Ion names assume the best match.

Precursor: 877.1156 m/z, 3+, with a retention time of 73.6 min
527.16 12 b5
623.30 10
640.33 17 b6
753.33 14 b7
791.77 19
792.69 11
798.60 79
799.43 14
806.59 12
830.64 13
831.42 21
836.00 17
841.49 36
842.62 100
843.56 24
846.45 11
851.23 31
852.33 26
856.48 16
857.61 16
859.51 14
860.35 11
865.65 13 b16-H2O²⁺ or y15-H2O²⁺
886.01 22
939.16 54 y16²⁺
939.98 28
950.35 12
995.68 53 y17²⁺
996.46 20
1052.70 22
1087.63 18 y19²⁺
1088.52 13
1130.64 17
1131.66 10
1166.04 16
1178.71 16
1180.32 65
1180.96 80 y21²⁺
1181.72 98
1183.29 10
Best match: (+57.02)-LVGEALLESNTVIDHVYC(+57.02)SPSLR [very weak]
Precursor neutral mass: 2628.325 Da

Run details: Enzyme used for proteolysis: trypsin. Fragmented by CID. MS2 resolution: low (0.5 m/z tolerance).